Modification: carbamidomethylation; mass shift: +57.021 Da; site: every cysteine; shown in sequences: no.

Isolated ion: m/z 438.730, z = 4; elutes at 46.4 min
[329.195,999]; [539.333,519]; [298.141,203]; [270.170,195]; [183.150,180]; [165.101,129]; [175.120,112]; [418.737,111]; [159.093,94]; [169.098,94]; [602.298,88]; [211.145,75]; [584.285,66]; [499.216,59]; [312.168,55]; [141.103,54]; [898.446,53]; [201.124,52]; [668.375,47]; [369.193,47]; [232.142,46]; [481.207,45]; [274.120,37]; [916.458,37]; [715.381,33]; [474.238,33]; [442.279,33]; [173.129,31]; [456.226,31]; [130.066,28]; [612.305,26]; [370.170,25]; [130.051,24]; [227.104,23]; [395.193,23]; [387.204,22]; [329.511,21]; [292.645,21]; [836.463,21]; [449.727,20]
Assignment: LSWSQLGGSPAEPIPGR
Assignment confidence: highly likely
Alternatives: none close
Mods: none
Monoisotopic mass: 1750.9002 Da
Share of listed intensity explained: 93%
Bond coverage: 12 of 16
Neutral mass: 1750.891 Da
Annotated peaks:
[329.195,999] = y3; [539.333,519] = y5; [298.141,203] = int. PAE; [270.170,195] = y5^2; [183.150,180] = int. PI-CO; [165.101,129] = y3^2; [175.120,112] = y1; [418.737,111] = y8^2; [159.093,94] = W immonium; [169.098,94] = int. PA; [602.298,88] = b5; [211.145,75] = int. PI; [584.285,66] = b5-H2O; [499.216,59] = unknown; [312.168,55] = y3-NH3; [141.103,54] = int. PA-CO; [898.446,53] = b9-H2O; [201.124,52] = b2; [668.375,47] = y6; [369.193,47] = b3-H2O; [232.142,46] = y2; [481.207,45] = unknown; [274.120,37] = int. SW; [916.458,37] = b9; [715.381,33] = b6; [474.238,33] = b4; [442.279,33] = y4; [173.129,31] = a2; [456.226,31] = b4-H2O; [130.066,28] = unknown; [612.305,26] = unknown; [370.170,25] = unknown; [130.051,24] = unknown; [227.104,23] = int. EP; [395.193,23] = int. PAEP; [387.204,22] = b3; [329.511,21] = unknown; [292.645,21] = unknown; [836.463,21] = y8; [449.727,20] = unknown

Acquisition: Species sampled: Homo sapiens. Digestion enzyme: trypsin. The spectra were recorded with HCD fragmentation.